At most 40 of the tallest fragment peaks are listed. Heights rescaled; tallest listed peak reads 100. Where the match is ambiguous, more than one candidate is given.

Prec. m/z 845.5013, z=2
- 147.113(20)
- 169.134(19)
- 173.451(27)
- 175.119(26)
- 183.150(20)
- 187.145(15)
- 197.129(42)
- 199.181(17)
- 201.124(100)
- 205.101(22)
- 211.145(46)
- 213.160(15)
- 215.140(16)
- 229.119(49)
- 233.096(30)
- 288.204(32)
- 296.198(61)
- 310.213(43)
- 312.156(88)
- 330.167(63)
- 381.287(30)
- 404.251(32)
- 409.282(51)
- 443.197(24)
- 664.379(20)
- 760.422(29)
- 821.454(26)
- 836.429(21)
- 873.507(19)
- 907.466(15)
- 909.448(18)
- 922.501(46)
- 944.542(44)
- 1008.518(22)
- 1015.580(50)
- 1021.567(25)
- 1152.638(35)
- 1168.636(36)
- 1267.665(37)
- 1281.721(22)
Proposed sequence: LPVVLFVTGGGFVGSLK
Assignment confidence: very high, 99%
Modifications: none
Mass error: +0.9 ppm
Intensity explained: 34%
Backbone bonds with an ion: 9 of 16
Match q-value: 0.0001
Protein match: BD-FAE-like domain-containing protein (HMPREF0397_0856, D5RCC1)
Position in protein: 69-85
Precursor neutral mass: 1688.988 Da
Residues the ladder does not order: L1-P2, G9-V13, G14-L16
What each peak is: 147.113 y1, 183.150 a2, 211.145 b2, 296.198 internal PVV, 310.213 b3, 381.287 a4, 404.251 y4, 409.282 b4, 821.454 y9, 922.501 y10, 1021.567 y11, 1168.636 y12, 1281.721 y13

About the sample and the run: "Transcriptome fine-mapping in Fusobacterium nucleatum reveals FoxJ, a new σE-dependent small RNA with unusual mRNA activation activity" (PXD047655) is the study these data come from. organism=Fusobacterium nucleatum subsp. nucleatum ATCC 23726. Conditions of this sample: strain: ATCC 23726; material: cells; genome: NZ_CP028109.1. The protease here was trypsin. Instrument = Orbitrap Fusion; fragmentation = HCD.